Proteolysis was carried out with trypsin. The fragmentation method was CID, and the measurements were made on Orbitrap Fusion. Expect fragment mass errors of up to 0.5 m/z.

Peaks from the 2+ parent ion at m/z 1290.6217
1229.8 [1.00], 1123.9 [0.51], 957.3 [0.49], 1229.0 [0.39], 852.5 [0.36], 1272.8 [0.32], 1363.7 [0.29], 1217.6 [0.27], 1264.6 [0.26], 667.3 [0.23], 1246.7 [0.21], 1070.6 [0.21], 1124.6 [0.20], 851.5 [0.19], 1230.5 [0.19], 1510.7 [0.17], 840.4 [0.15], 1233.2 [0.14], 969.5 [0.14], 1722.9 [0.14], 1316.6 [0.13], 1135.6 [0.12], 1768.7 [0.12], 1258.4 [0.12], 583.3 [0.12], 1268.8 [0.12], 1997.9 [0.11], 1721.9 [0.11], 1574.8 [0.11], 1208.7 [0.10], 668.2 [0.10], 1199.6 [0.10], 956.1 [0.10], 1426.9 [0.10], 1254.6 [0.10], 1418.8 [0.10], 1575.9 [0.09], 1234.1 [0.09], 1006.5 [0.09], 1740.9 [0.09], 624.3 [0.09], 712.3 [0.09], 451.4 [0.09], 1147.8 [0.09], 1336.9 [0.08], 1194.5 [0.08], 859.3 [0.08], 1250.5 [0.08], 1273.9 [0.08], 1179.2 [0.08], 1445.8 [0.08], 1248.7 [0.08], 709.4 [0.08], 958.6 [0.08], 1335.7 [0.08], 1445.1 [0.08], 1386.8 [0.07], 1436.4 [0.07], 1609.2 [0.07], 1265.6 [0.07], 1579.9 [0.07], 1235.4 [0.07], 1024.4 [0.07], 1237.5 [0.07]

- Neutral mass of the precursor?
  Subtract 1.00728 from the m/z and multiply the result by 2: 2579.229 Da.

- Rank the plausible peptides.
  [+304.2071]-YDEFFEEVFTEMEEK[+304.2071]
Probability correct: 0.99

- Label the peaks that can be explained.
  451.4 [y(1)] | 583.3 [b(2)] | 709.4 [y(3)] | 712.3 [b(3)] | 840.4 [y(4)] | 852.5 [y(11)-H2O++] | 859.3 [b(4)] | 969.5 [y(5)] | 1006.5 [b(5)] | 1070.6 [y(6)] | 1135.6 [b(6)] | 1199.6 [y(7)-H2O] | 1217.6 [y(7)] | 1246.7 [b(7)-H2O] | 1264.6 [b(7)] | 1265.6 [b(7) isotope] | 1316.6 [y(8)] | 1335.7 [a(8)] | 1363.7 [b(8)] | 1445.8 [y(9)] | 1510.7 [b(9)] | 1574.8 [y(10)] | 1575.9 [y(10) isotope] | 1721.9 [y(11)] | 1722.9 [b(11)-H2O] | 1740.9 [b(11)] | 1997.9 [y(13)]

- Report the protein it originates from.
  Splicing factor U2AF 35 kDa subunit (U2AF1, Q01081), residues 78 to 92.